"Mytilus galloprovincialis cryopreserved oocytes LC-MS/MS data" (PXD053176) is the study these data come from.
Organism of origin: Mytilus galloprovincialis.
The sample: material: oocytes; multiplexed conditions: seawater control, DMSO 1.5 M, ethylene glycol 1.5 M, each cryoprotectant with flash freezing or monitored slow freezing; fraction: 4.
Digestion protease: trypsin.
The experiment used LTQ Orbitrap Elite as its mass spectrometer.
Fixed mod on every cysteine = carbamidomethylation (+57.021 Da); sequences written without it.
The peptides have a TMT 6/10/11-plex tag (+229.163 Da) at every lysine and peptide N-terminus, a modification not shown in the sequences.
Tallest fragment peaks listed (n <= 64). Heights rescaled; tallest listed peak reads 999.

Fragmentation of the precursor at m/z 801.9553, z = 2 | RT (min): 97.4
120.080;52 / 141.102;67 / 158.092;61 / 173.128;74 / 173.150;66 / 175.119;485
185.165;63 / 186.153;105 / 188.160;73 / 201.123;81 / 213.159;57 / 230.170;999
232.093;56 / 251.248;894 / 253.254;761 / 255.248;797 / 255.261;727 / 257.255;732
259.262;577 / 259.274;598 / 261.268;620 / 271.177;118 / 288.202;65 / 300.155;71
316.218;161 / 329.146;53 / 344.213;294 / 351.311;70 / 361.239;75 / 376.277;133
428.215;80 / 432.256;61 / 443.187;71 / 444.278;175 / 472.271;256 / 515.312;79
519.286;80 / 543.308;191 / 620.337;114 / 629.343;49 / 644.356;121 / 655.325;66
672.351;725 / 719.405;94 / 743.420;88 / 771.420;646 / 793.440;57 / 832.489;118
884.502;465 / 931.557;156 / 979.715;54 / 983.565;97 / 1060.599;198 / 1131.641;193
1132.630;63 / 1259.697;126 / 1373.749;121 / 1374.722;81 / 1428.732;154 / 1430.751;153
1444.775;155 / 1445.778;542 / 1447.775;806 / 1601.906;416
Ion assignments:
* 175.119 = y1
* 288.202 = y2
* 432.256 = y4
* 519.286 = y5
* 620.337 = y6
* 719.405 = y7
* 832.489 = y8
* 931.557 = y9
* 1060.599 = y10
* 1131.641 = y11
* 1259.697 = y12
* 344.213 = b1
* 472.271 = b2
* 543.308 = b3
* 672.351 = b4
* 771.420 = b5
* 884.502 = b6
* 983.565 = b7
* 158.092 = y1-NH3
* 271.177 = y2-NH3
* 655.325 = b4-NH3
* 316.218 = a1
* 444.278 = a2
* 515.312 = a3
* 644.356 = a4
* 743.420 = a5
* 793.440 = parent-NH3²⁺
* 232.093 = internal-SGS
* 300.155 = internal-AEV
* 329.146 = internal-QAE
* 428.215 = internal-QAEV
* 230.170 = cleaved tag
Putative peptide: NQAEVIVTSGSLR
ID confidence: high
Chemical formula: C65[13C]4H120N19[15N]O23 | Mass error: +1.3 ppm | Explained intensity: 41% | Bond coverage: 11 of 12 | Protein match: Vitellogenin domain-containing protein (MGAL_10B060088, A0A8B6F476) | Protein positions: 2134-2146 | Neutral mass: 1601.896 Da | Stretches of unproven order: G10-S11